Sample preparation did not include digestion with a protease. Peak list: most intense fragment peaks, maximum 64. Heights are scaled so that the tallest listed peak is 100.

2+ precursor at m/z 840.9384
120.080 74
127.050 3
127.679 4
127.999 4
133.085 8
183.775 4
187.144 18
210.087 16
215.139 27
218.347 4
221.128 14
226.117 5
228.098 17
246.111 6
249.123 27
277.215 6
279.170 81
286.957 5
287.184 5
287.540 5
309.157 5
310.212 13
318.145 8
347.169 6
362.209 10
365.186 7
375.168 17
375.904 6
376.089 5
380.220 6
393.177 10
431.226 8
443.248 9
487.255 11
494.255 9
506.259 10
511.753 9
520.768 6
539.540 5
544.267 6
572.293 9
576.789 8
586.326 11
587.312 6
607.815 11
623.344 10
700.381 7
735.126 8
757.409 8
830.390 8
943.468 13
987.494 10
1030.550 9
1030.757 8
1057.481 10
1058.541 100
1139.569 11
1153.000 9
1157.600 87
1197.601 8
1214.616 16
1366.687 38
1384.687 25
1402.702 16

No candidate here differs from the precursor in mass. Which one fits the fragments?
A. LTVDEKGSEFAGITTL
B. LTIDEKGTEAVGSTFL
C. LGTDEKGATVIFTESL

Candidate B. b and y ions matched: 1 for A, 15 for B and 0 for C.

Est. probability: 99%
Interpreted peaks: 120.080 is Imm-F, 187.144 is a2, 215.139 is b2, 221.128 is TF-CO internal, 249.123 is TF internal, 279.170 is y2, 310.212 is b3-H2O, 362.209 is y3-H2O, 380.220 is y3, 393.177 is GSTF internal, 443.248 is b4, 494.255 is b9^2, 506.259 is y5-H2O, 520.768 is b10-H2O^2, 572.293 is b5, 607.815 is b12^2, 623.344 is y6, 700.381 is b6, 757.409 is b7, 987.494 is b9, 1058.541 is b10, 1157.600 is b11, 1197.601 is b12-NH3, 1214.616 is b12, 1384.687 is b14-H2O, 1402.702 is b14